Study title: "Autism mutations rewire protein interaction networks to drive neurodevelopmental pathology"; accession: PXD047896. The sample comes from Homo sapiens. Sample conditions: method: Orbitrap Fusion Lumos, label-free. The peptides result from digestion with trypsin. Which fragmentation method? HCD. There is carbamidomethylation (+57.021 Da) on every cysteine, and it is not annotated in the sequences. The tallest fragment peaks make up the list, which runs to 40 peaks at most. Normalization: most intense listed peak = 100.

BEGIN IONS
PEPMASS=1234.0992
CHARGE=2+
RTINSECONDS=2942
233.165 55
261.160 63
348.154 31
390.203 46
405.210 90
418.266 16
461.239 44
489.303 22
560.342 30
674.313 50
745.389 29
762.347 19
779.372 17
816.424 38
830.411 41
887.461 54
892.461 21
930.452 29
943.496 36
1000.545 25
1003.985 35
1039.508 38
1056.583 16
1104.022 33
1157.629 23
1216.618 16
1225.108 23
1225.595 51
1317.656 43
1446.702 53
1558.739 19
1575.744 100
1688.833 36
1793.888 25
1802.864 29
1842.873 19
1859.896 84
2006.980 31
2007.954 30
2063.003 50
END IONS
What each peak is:
405.210: y_4
674.313: y_7 +GPD
830.411: y_8 +R
943.496: y_9 +L
1056.583: y_10 +I
1157.629: y_11 +T
1317.656: y_12 +C
1446.702: y_13 +E
1575.744: y_14 +E
1688.833: y_15 +I
1802.864: y_16 +N
1859.896: y_17 +G
930.452: y_17 2+
2006.980: y_18 +F
1003.985: y_18 2+
1039.508: y_19 2+ +A
1104.022: y_20 2+ +E
261.160: b_2 +LF
390.203: b_3 +E
461.239: b_4 +A
779.372: b_7 +FGN
892.461: b_8 +I
1793.888: b_15
2063.003: b_18 +GPD
1842.873: y_17-NH3
762.347: b_7-NH3
233.165: a_2
1225.108: precursor-H2O 2+
1225.595: precursor-NH3 2+
348.154: int(FEA)
Interpretation: LFEAFGNIEECTILRGPDGNSK (confidence 0.99)
Modified residues: only the fixed ones
Mass error: -0.4 ppm
Explained intensity: 81%
Cleavages seen: 15 of 21
From protein: CUGBP Elav-like family member 4 (CELF4, Q9BZC1)
Residues: 171-192
Protein's organism: Homo sapiens
Order taken from the database: L1-F2, G16-D18, G19-K22